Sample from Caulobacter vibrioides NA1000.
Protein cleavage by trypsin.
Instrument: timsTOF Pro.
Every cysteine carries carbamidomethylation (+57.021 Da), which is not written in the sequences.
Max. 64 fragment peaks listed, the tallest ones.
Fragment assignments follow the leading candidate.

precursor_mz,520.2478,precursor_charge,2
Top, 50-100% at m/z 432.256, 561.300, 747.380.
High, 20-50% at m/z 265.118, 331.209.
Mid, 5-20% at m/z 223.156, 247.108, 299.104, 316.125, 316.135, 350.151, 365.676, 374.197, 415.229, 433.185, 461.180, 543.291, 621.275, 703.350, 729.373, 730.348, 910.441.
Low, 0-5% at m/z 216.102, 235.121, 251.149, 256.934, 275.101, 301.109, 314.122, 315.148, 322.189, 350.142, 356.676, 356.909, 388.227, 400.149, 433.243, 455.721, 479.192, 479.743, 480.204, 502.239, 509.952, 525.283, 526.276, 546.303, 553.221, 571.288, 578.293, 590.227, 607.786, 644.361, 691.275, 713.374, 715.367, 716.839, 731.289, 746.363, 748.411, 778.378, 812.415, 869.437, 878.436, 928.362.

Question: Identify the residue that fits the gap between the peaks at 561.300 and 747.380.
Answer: Peak-to-peak difference 186.080; matches tryptophan (W), residue mass 186.079.

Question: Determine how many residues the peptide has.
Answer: It has 8 residues.

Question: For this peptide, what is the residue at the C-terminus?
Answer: Residue: arginine (R).

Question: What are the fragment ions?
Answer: 331.209 y3; 432.256 y4; 561.300 y5; 747.380 y6; 374.197 y6^2; 910.441 y7; 455.721 y7^2; 479.192 b3; 415.229 y4-NH3; 543.291 y5-H2O; 729.373 y6-H2O; 730.348 y6-NH3; 365.676 y6-NH3^2; 275.101 b2-H2O; 461.180 b3-H2O; 590.227 b4-H2O; 691.275 b5-H2O; 265.118 a2; 350.151 internal YW

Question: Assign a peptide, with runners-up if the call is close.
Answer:
* EYWETGVR - very strong
Probably mixed in: HIAFGYGPHTCIGK/3 at m/z 519.93, with 251.149 b2; 322.189 b3; 526.276 b5; 578.293 y5; 746.363 b7